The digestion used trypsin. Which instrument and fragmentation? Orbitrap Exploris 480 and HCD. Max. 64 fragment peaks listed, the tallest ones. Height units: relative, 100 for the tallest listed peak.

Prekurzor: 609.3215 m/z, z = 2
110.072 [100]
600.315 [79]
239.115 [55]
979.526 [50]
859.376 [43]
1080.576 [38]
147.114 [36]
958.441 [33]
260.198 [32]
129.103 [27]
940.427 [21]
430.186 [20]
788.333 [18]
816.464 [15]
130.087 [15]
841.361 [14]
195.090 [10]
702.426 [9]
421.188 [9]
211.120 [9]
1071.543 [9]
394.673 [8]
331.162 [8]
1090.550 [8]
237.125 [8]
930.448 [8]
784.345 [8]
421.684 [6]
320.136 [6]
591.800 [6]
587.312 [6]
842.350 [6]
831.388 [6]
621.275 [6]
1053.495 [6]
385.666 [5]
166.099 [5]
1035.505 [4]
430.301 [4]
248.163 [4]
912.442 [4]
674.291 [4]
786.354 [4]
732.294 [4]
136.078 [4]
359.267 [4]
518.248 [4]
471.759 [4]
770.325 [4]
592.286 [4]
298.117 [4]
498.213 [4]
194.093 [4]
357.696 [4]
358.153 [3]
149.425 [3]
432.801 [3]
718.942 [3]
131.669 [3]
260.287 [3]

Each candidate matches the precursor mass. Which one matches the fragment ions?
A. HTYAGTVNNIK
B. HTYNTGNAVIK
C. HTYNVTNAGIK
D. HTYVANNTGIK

Candidate B. Matched b and y ions per candidate: 8 for A, 16 for B, 9 for C and 8 for D.

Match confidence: very strong, 99%
Fragment assignments:
147.114 y(1)
260.198 y(2)
359.267 y(3)
430.301 y(4)
702.426 y(7)
816.464 y(8)
979.526 y(9)
1080.576 y(10)
239.115 b(2)
674.291 b(6)
788.333 b(7)
394.673 b(7)(2+)
859.376 b(8)
430.186 b(8)(2+)
958.441 b(9)
1071.543 b(10)
129.103 y(1)-H2O
130.087 y(1)-NH3
498.213 b(4)-H2O
770.325 b(7)-H2O
385.666 b(7)-H2O(2+)
841.361 b(8)-H2O
842.350 b(8)-NH3
421.188 b(8)-H2O(2+)
421.684 b(8)-NH3(2+)
940.427 b(9)-H2O
211.120 a(2)
930.448 a(9)
600.315 precursor-H2O(2+)
110.072 Imm-H
136.078 Imm-Y